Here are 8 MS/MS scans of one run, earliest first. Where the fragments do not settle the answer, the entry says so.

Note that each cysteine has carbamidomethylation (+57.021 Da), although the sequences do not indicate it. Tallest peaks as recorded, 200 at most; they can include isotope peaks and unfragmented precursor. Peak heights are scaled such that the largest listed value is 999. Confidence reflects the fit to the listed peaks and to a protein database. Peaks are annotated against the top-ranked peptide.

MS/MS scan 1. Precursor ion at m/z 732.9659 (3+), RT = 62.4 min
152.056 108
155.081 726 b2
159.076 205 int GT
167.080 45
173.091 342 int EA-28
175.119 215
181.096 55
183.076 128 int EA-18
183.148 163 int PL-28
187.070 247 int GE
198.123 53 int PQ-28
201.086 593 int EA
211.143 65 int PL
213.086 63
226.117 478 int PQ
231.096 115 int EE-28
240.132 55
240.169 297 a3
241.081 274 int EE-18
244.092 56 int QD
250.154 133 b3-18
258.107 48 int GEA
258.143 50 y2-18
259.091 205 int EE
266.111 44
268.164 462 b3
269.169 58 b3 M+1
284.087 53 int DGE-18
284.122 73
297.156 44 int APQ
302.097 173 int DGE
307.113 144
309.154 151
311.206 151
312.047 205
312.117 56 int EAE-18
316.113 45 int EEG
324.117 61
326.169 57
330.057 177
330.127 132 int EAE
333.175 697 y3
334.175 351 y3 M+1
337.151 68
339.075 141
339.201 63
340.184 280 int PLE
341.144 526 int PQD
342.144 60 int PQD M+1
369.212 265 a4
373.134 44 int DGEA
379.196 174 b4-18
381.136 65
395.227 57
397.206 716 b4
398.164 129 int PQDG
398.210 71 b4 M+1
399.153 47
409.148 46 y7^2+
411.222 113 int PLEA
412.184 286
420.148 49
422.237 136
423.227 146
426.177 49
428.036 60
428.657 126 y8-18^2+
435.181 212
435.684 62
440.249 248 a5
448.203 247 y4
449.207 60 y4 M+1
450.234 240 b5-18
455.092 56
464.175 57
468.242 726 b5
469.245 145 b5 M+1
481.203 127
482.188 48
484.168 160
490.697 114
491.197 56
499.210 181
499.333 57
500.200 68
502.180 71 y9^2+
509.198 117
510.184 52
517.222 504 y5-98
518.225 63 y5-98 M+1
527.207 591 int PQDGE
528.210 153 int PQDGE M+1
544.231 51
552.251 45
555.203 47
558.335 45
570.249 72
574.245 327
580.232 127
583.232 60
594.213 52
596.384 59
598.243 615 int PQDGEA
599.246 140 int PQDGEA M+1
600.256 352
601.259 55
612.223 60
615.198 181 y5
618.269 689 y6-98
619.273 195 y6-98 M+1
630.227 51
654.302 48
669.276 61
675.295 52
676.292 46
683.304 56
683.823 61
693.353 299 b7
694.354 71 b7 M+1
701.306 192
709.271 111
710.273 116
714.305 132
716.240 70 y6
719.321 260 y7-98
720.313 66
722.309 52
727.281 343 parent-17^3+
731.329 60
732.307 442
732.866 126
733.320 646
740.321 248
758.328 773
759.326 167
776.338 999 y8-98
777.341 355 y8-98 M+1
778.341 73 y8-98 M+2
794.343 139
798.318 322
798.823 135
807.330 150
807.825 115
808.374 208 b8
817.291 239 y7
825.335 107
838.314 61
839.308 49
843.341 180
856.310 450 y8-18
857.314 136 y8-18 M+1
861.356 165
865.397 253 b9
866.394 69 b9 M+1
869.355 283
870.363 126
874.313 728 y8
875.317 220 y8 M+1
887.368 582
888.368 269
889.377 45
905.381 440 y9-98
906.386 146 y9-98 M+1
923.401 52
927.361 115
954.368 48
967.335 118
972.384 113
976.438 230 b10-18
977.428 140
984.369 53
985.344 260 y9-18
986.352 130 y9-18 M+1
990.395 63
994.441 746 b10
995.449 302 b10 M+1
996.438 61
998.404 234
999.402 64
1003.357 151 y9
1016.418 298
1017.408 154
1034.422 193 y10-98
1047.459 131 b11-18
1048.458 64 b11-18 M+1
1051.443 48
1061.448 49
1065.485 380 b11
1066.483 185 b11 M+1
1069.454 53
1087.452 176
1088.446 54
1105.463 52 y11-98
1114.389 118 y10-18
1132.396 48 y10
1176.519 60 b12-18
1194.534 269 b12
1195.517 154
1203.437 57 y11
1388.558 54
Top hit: GPLEAPQDGEAEEGTTS(ph)DGEK, 0.99
Mods: phosphorylation on S17
Precursor mass error: +0.7 ppm
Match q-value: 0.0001
Protein's organism: Rattus norvegicus
Order not fixed by the main ion series: G1-P2, P6-Q7, G19-K21

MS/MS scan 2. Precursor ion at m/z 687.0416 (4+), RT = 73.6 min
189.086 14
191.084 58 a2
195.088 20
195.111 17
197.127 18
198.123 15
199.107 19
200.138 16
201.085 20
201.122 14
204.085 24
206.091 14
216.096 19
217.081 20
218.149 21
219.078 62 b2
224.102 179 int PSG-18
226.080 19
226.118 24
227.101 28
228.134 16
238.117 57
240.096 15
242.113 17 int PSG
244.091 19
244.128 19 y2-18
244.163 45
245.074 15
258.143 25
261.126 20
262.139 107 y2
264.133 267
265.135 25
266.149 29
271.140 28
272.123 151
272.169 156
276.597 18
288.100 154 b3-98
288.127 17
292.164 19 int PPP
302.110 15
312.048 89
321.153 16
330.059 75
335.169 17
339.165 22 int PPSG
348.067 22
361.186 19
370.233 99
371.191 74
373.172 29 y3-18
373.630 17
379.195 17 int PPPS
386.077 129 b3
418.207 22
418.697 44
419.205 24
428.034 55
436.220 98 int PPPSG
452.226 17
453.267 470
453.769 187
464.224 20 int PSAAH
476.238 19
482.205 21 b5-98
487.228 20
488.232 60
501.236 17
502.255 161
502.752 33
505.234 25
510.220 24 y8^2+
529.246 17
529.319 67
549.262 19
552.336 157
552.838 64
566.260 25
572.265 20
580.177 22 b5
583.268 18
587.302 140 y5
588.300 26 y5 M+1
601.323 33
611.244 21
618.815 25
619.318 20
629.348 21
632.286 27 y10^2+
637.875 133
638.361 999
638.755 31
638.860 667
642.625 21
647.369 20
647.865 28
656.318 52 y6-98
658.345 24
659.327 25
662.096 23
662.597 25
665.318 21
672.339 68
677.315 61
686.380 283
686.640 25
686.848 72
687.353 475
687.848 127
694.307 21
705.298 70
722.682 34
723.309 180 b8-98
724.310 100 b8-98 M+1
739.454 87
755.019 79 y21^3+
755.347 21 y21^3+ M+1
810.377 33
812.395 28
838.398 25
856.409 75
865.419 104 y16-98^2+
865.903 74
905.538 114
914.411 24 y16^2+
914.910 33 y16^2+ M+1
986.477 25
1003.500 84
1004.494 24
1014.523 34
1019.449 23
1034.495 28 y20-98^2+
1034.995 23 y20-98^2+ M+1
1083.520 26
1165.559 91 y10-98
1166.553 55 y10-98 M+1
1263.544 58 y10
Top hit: M(ox)AS(ph)PPPSGPPSAAHTPFHQS(ph)PVEDK, 0.90
Mods: oxidation on M1, phosphorylation on S3 and phosphorylation on S20
Precursor mass error: +1.1 ppm
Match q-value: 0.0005
Order not fixed by the main ion series: M1-A2, P6-P9, P10-T15, P16-F17, H18-S20, P21-E23, D24-K25

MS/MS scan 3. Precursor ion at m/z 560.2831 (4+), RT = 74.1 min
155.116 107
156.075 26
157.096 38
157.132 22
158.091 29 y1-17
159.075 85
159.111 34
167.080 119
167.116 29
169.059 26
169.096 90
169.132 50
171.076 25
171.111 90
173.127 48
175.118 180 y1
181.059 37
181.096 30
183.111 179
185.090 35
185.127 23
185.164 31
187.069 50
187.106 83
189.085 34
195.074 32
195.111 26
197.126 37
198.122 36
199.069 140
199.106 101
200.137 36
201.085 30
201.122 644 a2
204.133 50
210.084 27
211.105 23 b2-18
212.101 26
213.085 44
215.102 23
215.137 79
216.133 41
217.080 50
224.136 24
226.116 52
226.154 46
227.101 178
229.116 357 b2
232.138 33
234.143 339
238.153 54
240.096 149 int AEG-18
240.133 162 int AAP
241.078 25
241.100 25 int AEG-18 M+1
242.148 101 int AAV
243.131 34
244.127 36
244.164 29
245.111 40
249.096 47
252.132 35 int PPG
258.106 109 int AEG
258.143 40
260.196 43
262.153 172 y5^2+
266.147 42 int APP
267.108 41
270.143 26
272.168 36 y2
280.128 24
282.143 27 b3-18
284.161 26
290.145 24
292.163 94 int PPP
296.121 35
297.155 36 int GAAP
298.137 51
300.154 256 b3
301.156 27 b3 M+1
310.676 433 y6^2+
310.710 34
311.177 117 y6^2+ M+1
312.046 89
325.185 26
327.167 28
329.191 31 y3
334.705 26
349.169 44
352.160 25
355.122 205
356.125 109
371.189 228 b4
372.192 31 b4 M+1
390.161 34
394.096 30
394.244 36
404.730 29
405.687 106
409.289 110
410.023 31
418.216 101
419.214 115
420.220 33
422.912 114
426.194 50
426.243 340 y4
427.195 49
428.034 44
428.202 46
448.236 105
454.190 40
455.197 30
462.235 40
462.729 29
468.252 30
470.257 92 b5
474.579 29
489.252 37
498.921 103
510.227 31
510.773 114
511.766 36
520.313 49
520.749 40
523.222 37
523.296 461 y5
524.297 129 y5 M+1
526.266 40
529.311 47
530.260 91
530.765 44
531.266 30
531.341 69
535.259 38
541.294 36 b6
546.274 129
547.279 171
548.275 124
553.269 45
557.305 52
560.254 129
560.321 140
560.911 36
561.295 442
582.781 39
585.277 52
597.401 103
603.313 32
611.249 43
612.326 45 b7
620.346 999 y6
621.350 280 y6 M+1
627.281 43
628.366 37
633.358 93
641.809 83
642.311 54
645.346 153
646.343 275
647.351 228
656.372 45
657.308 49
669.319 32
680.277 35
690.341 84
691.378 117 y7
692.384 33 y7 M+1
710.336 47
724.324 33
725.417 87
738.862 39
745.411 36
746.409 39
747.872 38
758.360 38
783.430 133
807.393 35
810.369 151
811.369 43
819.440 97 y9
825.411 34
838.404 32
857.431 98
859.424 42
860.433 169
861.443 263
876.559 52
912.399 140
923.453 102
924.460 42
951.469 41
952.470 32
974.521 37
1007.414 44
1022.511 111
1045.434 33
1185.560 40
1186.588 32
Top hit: DLAAVAAQKS(ph)PSAEGAAPPPGPR, 0.75; or DLAAVAAQKSPS(ph)AEGAAPPPGPR, 0.15
The site of the modification is ambiguous.
Protein's organism: Rattus norvegicus

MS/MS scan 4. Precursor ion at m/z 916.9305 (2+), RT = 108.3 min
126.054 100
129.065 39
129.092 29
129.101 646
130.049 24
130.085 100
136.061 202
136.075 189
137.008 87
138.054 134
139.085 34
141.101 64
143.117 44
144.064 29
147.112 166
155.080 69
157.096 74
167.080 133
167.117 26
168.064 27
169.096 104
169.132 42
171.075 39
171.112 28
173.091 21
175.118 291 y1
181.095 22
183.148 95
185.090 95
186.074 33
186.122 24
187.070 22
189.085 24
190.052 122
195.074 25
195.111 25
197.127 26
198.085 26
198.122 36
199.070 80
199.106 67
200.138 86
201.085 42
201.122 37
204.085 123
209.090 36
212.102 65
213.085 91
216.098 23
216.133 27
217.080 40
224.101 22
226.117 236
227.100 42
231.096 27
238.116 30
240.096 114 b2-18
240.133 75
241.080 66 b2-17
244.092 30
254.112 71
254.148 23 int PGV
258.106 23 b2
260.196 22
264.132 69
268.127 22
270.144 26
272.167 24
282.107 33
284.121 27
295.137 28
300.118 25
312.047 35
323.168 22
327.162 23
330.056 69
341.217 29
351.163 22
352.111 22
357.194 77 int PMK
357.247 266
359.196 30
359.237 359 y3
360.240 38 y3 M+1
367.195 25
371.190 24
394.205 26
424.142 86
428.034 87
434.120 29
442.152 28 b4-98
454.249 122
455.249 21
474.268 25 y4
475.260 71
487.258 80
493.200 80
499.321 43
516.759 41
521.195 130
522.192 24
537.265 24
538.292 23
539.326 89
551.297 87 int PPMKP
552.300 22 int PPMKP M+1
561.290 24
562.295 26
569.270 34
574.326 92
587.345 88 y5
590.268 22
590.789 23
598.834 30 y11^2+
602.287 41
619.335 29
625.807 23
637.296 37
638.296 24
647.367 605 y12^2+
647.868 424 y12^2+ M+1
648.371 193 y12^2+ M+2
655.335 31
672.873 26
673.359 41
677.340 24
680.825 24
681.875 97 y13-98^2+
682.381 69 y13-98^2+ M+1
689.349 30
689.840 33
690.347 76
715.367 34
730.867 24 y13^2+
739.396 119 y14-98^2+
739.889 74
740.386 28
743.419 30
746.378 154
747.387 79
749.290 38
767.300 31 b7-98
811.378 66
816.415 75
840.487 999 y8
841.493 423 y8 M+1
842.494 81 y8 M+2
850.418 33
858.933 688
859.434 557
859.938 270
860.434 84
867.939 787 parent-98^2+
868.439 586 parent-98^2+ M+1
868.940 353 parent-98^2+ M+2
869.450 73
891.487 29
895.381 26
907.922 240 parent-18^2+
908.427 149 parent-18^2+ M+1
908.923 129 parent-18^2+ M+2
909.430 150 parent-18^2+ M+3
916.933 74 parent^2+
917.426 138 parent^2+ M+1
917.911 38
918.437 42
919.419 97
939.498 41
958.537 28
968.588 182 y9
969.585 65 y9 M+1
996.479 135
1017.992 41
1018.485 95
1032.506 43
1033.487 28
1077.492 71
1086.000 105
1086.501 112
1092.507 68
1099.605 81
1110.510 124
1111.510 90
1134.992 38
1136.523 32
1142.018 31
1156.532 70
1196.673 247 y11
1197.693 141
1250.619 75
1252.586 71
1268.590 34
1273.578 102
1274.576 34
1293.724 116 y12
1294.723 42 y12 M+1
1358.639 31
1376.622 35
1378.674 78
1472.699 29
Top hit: EQDS(ph)PPMKPGVLDAIR, 0.99
Mods: phosphorylation on S4
Precursor mass error: -4.1 ppm
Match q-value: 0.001
Protein's organism: Rattus norvegicus
Order not fixed by the main ion series: E1-Q2, P6-M7, P9-V11, A14-I15

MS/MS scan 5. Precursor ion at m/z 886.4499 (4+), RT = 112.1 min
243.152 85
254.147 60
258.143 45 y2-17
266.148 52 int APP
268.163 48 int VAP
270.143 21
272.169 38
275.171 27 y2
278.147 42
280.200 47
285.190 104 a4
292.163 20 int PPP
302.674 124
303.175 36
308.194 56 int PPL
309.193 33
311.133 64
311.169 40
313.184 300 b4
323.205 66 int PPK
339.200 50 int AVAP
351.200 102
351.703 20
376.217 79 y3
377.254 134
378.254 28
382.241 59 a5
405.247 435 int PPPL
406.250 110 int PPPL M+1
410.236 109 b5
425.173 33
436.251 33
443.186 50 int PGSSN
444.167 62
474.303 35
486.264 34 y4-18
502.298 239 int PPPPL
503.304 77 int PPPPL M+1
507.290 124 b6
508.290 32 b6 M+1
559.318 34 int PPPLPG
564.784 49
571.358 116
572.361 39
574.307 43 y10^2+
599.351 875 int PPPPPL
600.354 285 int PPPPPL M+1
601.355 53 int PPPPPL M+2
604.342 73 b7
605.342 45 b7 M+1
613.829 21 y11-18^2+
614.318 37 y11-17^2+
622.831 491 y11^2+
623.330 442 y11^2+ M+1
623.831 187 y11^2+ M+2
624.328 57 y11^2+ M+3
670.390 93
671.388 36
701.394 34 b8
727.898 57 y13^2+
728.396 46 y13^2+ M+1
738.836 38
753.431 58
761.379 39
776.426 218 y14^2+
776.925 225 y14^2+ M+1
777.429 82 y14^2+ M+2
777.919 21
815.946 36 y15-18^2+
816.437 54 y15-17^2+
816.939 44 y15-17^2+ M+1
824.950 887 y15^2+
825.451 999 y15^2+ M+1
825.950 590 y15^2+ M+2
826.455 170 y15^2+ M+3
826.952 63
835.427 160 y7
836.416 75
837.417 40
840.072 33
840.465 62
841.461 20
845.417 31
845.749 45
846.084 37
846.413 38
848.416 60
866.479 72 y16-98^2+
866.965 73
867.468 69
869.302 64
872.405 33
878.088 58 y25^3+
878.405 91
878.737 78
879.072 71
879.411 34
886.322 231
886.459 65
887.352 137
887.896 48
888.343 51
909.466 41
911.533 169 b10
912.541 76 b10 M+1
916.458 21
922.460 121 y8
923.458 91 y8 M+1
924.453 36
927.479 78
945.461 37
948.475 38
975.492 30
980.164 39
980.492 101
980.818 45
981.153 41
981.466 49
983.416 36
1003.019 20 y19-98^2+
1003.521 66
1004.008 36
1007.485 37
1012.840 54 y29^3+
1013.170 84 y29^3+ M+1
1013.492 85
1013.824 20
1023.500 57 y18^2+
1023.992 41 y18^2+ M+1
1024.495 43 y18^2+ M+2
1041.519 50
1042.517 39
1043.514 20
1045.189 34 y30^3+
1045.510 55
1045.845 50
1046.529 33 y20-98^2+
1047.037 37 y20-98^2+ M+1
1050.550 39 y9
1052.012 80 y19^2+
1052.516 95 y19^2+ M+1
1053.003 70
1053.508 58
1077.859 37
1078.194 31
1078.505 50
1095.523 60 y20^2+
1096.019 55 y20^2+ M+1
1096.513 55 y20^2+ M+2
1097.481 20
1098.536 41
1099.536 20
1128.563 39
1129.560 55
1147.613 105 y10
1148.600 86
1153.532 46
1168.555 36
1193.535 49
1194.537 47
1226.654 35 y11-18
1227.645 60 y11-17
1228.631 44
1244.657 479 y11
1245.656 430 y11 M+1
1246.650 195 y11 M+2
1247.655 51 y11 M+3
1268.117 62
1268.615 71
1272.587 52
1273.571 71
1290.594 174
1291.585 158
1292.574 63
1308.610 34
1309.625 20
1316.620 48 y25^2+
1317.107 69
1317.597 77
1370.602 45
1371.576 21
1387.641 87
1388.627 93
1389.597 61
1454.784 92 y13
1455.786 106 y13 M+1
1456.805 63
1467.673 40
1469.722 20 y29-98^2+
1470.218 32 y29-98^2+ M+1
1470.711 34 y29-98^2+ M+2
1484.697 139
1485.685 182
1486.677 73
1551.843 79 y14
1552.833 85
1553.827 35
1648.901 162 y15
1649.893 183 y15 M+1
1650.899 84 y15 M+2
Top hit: AAVAPPPPPLPGSSNSGSET(ph)PPPLPPKSPSFQTQK, 0.55; or AAVAPPPPPLPGSSNSGS(ph)ETPPPLPPKSPSFQTQK, 0.30
The site of the modification is ambiguous.
Protein's organism: Rattus norvegicus

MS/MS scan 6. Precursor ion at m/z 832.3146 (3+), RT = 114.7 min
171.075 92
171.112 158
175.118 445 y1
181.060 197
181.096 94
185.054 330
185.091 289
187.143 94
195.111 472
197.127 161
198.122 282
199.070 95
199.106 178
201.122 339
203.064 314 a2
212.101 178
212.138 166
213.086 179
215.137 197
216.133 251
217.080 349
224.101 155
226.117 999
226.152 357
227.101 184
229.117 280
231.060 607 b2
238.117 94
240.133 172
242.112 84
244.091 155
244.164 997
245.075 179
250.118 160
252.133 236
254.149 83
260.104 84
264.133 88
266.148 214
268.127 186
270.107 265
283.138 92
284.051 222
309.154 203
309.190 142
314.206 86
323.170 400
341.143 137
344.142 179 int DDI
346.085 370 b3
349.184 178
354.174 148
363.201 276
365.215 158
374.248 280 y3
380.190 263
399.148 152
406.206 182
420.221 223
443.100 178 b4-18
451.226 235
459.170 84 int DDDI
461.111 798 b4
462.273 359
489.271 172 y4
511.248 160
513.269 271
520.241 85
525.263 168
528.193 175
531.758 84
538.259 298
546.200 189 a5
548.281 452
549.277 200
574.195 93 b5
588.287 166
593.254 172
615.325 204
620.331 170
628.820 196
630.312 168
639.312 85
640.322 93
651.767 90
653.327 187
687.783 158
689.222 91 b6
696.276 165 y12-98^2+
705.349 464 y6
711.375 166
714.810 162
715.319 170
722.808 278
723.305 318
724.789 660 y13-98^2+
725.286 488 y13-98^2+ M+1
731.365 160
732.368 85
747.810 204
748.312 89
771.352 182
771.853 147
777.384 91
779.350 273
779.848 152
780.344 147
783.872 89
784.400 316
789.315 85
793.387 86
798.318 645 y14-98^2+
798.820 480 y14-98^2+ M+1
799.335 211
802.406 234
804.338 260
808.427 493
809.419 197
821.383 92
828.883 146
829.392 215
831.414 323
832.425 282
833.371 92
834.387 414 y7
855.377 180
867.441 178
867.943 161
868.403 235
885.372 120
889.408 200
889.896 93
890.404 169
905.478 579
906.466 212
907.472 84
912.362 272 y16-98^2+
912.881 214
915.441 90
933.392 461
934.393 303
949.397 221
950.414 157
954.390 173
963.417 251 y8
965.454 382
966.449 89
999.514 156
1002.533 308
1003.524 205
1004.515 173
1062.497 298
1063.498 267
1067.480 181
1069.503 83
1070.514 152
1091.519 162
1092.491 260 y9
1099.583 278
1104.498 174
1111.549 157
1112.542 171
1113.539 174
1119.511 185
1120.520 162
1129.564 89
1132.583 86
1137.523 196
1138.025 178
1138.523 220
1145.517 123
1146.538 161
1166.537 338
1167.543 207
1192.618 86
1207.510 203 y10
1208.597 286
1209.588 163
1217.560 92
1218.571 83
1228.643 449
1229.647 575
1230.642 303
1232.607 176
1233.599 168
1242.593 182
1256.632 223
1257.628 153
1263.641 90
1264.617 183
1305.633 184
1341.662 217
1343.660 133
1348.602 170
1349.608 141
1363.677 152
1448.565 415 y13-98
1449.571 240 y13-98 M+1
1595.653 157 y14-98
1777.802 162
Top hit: DDDDIDLFGS(ph)DDEEESEDAKR, 0.99
Mods: phosphorylation on S10
Precursor mass error: +1.6 ppm
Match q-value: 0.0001
Protein's organism: Rattus norvegicus
Order not fixed by the main ion series: L7-D11, S16-E17, A19-K20

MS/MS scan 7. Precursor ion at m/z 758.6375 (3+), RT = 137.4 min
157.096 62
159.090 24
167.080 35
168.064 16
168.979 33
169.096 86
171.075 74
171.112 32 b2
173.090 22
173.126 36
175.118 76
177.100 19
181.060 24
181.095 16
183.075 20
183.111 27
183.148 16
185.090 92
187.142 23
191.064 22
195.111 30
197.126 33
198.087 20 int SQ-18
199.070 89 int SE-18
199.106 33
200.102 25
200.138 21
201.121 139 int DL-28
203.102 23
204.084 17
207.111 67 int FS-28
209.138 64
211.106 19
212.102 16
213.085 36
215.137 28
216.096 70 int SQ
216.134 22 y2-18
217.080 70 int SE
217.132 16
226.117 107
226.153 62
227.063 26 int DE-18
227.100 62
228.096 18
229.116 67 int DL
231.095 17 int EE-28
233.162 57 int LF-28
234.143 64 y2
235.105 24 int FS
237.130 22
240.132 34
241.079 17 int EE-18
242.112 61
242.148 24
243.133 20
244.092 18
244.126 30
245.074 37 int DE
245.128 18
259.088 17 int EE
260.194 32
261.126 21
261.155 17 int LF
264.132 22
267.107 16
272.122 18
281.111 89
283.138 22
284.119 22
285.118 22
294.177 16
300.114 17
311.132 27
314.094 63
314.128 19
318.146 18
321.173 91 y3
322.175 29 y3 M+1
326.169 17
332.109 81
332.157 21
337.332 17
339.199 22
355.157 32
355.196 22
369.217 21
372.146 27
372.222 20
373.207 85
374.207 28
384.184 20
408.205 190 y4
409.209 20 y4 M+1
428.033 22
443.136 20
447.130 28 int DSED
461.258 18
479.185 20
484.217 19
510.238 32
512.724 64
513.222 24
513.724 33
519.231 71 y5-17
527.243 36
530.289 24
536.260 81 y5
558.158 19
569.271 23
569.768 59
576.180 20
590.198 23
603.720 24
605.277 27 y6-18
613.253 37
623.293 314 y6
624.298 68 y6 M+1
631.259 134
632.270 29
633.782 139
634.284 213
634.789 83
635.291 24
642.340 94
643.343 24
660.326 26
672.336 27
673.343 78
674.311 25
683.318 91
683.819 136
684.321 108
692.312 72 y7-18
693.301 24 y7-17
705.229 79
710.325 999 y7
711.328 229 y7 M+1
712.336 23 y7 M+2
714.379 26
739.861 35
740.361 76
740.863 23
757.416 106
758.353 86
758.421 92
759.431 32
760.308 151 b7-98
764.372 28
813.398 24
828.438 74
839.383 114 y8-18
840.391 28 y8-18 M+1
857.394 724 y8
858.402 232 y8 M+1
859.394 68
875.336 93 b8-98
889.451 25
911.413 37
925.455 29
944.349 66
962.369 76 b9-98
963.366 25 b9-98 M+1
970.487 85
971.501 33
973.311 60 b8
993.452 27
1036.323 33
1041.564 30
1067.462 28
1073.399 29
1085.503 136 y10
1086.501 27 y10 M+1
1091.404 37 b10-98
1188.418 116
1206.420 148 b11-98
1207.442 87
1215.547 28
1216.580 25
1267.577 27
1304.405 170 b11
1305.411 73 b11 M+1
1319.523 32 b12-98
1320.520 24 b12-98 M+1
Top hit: GLFS(ph)DEEDSEDLFSSQSSSK, 0.99
Mods: phosphorylation on S4
Precursor mass error: +0.4 ppm
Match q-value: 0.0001
Order not fixed by the main ion series: G1-L2, F3-D8, S9-E10, S19-K20

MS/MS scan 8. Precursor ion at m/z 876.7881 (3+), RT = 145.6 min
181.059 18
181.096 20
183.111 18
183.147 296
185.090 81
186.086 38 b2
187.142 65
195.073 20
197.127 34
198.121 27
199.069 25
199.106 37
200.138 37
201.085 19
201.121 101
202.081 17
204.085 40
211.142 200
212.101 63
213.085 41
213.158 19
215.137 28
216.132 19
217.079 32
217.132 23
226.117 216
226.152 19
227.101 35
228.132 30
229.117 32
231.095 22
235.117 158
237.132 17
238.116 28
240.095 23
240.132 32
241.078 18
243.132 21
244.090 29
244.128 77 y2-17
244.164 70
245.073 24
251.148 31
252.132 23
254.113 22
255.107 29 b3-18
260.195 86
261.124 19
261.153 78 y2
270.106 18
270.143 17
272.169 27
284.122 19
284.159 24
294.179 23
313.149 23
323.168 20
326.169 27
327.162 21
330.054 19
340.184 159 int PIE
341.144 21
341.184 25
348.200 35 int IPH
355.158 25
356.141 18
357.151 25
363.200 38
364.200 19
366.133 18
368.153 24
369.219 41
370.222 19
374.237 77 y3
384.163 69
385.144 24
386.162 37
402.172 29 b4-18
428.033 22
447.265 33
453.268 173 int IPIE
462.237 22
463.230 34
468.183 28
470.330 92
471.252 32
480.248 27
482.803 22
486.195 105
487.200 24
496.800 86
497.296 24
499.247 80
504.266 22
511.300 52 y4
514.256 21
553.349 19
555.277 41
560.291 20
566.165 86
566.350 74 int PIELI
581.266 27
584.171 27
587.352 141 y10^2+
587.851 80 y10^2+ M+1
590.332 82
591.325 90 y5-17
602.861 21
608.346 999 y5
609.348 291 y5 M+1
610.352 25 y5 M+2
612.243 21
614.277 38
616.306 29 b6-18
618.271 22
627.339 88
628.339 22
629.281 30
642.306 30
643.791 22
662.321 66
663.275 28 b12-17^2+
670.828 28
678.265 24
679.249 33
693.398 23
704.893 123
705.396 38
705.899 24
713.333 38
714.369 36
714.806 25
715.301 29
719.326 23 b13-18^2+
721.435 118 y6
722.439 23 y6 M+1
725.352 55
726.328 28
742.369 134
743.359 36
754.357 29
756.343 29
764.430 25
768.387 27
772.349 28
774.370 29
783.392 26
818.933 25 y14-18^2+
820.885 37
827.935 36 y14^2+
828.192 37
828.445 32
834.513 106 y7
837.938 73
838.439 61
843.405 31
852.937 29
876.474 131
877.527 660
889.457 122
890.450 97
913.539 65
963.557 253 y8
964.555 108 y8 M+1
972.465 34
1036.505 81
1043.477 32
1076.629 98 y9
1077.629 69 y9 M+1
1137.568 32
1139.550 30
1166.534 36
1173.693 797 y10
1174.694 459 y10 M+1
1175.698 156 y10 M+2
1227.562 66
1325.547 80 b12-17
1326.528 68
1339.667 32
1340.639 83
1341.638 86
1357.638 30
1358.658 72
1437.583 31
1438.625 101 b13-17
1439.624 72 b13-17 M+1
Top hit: QGSFTIDKPSS(ph)NIPIELIPHINK, 0.40; or QGSFTIDKPS(ph)SNIPIELIPHINK, 0.30; or QGS(ph)FTIDKPSSNIPIELIPHINK, 0.20; or QGSFT(ph)IDKPSSNIPIELIPHINK, 0.10
The site of the modification is ambiguous.

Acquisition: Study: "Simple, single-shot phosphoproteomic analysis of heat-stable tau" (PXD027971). Species listed for the study: Macaca mulatta and Rattus norvegicus. Heat-stable (boiled, high salt, beta-mercaptoethanol) brain lysate; DTT or TCEP reduction, iodoacetamide alkylation, trypsin digestion, C18 desalting; total or TiO2-enriched phosphopeptides; nanoAcquity C18 140 min gradient, Q Exactive Plus, top-20 DDA HCD. The digestion used trypsin.